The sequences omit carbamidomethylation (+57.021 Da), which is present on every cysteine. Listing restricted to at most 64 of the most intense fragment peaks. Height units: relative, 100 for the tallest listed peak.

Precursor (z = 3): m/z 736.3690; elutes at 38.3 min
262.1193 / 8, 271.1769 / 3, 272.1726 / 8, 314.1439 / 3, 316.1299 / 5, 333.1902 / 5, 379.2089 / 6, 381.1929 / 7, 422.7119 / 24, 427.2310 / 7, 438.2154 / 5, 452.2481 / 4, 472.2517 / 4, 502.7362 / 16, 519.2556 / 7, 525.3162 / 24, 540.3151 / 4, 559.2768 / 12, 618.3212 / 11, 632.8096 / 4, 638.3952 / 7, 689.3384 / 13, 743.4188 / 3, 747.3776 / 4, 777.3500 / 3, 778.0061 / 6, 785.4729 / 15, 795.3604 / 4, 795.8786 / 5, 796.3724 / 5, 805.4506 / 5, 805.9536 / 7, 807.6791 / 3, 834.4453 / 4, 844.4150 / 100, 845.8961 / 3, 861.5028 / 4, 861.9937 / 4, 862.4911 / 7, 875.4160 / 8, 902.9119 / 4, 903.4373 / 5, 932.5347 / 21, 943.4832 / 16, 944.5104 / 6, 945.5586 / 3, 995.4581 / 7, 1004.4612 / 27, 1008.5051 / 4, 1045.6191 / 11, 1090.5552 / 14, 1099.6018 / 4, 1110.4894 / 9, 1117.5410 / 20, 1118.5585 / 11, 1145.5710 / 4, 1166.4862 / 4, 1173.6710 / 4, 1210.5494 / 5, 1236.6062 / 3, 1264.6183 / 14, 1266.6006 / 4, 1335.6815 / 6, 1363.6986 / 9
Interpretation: RMGSSGIWELFVPEVGEGTR (confidence 0.99)
PTMs: none | Calculated mass: 2206.0841 Da | Precursor mass error: +0.5 ppm | Cleavages seen: 10 of 19 | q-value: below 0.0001 | From protein: 1,4-alpha-glucan branching enzyme GlgB (glgB, Q1D654) | Position in protein: 170-189 | Species: Myxococcus xanthus | Residues whose order the peaks leave open: R1-I7, G16-E17, G18-R20
Annotation:
316.1299 → internal WE
333.1902 → y3+
422.7119 → y8++
438.2154 → b8++
472.2517 → y9++
502.7362 → b9++
519.2556 → y5+
559.2768 → b10++
618.3212 → y6+
632.8096 → b11++
689.3384 → b7+
747.3776 → y7+
844.4150 → y8+
875.4160 → b8+
943.4832 → y9+
1004.4612 → b9+
1090.5552 → y10+
1117.5410 → b10+
1264.6183 → b11+
1335.6815 → a12+
1363.6986 → b12+
Likely interfering peptide: GFGFIAQDDGGADVFCHHTAIQTDGFR [z=4] - b3+ 262.1193, y3+ 379.2089, y9+ 1008.5051, y10+ 1145.5710

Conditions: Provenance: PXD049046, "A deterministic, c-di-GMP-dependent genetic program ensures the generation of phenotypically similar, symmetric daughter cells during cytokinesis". Organism(s): Myxococcus xanthus. Conditions of this sample: material: cells; treatment: biotin 100 µM and cephalexin 35 µg/ml; time: 4 h; medium: 1% CTT liquid medium; extract: streptavidin enrichment of biotinylated proteins, on-bead tryptic digest. The enzyme used for digestion was trypsin. The measurements used Orbitrap Exploris 480 as the mass spectrometer and HCD for fragmentation.